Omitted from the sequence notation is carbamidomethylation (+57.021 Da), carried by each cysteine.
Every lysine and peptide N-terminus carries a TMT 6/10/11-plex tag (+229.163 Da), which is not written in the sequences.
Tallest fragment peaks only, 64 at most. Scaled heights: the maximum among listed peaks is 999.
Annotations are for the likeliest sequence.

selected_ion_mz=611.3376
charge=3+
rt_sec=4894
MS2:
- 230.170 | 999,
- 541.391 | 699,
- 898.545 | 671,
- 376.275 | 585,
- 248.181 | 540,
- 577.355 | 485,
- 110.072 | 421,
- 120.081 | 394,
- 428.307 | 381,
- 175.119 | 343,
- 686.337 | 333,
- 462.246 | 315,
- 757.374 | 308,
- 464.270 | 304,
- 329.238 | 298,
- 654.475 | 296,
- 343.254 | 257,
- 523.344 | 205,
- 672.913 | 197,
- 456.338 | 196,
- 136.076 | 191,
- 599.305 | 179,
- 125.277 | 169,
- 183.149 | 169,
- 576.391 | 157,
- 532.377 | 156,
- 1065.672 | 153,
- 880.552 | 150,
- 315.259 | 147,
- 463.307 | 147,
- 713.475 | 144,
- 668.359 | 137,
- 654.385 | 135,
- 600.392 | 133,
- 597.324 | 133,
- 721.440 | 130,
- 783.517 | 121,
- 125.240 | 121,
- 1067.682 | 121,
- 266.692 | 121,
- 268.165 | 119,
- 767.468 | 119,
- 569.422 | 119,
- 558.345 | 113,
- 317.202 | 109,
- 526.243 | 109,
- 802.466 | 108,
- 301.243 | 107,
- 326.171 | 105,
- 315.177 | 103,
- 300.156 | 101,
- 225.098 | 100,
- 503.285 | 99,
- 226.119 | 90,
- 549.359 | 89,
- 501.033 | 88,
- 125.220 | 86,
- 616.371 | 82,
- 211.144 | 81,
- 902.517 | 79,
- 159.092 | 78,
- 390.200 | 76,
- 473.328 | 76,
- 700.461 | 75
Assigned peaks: 175.119 y1 +R | 526.243 y4 +FGM(+15.99) | 329.238 b1 +V | 428.307 b2 +V | 541.391 b3 +L | 654.475 b4 +L | 783.517 b5 +E | 898.545 b6 +D | 315.177 y3-64 | 462.246 y4-64 | 599.305 y5-64 | 686.337 y6-64 | 757.374 y7-64 | 301.243 a1 | 300.156 int. DLA | 110.072 immonium H | 120.081 immonium F | 230.170 tag ion
Top candidate: VVLLEDLASHFGM(+15.99)R - near certain
Modifications: oxidation on M13 | Theoretical neutral mass: 1830.9865 Da | Cleavages seen: 8 of 13 | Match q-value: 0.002 | Precursor neutral mass: 1830.991 Da | Order not shown by the fragments: L7-H10, F11-M13

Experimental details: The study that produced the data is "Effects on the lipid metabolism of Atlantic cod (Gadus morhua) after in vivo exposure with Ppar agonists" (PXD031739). Sample: Gadus morhua. Sample conditions: material: liver. For digestion, trypsin was used. The measurements used Q Exactive as the mass spectrometer and HCD for fragmentation.